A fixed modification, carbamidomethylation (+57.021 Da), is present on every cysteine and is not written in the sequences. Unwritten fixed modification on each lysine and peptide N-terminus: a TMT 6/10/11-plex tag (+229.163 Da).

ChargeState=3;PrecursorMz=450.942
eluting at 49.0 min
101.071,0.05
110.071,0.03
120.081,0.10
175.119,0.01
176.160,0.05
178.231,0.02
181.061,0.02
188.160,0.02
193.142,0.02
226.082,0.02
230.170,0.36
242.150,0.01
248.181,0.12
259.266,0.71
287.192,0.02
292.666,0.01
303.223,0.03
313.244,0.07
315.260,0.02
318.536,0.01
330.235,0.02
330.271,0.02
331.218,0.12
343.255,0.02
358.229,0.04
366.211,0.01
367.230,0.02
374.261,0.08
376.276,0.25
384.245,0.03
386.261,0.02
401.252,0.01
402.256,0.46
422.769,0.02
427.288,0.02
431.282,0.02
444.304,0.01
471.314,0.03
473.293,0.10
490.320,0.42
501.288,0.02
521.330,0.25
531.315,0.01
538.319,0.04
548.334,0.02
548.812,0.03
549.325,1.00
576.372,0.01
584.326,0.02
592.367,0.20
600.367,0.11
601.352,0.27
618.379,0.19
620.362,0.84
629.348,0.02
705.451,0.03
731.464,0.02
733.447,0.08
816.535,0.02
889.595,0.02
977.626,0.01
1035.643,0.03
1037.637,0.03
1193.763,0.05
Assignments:
376.276 y1 +K
490.320 y2 +N
618.379 y3 +Q
731.464 y4 +L
331.218 b1 +T
402.256 b2 +A
549.325 b3 +F
620.362 b4 +A
733.447 b5 +L
473.293 y2-17
600.367 y3-18
601.352 y3-17
384.245 b2-18
531.315 b3-18
303.223 a1
374.261 a2
521.330 a3
592.367 a4
705.451 a5
242.150 internal LQ
101.071 Imm-Q
120.081 Imm-F
230.170 tag ion
Candidate: TAFALQNK
Probability: 99%
Modified residues: only the fixed ones; Calculated monoisotopic mass: 1349.8073 Da; Share of listed intensity explained: 75%; Bonds covered: 7 of 7; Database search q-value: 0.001; From protein: D-aminopeptidase (dppA, P26902); Location: 198-205

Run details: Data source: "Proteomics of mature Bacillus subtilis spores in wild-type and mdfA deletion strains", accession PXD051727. The material is from Bacillus subtilis PY79. Conditions of this sample: strain: PY79; material: mature spores; extract: high pH reversed-phase peptide fraction; fraction: 7. Peptides were produced with trypsin as the protease. Instrument = Orbitrap Fusion.